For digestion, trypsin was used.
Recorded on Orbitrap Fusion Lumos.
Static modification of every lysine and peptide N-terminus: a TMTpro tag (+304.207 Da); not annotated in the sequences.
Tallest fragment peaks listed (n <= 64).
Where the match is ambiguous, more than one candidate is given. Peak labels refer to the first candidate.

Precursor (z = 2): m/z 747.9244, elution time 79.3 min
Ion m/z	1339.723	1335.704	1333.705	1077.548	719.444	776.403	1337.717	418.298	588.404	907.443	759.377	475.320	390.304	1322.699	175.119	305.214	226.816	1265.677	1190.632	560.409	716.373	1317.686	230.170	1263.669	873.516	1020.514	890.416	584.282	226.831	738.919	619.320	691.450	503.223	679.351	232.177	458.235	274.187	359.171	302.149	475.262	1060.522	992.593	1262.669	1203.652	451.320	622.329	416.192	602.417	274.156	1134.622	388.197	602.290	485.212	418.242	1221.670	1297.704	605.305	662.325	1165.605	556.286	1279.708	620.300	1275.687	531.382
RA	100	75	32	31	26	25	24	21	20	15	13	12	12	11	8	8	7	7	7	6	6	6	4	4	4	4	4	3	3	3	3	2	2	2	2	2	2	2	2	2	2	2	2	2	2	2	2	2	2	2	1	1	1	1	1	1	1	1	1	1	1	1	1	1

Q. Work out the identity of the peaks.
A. 175.119 -> y1, 274.187 -> y2, 302.149 -> int. PGF, 305.214 -> intact tag, 359.171 -> int. PGFG, 390.304 -> a1, 416.192 -> int. PGFGG, 418.242 -> y4, 418.298 -> b1, 458.235 -> y5-NH3, 475.262 -> y5, 475.320 -> b2, 503.223 -> int. PGFGGS, 560.409 -> a3, 588.404 -> b3, 605.305 -> y6-NH3, 622.329 -> y6, 662.325 -> y7-NH3, 679.351 -> y7, 691.450 -> a4, 719.444 -> b4, 738.919 -> precursor-H2O++, 759.377 -> y8-NH3, 776.403 -> y8, 873.516 -> b6, 890.416 -> y9-NH3, 907.443 -> y9, 1060.522 -> y11-NH3, 1077.548 -> y11, 1134.622 -> b9, 1203.652 -> b10-H2O, 1221.670 -> b10

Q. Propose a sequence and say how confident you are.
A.
1) LGIMPGFGGSVR - 99%

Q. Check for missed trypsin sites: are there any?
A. The peptide contains none.

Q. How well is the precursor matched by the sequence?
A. Since the calculated m/z is 747.9247, the error works out to -0.4 ppm.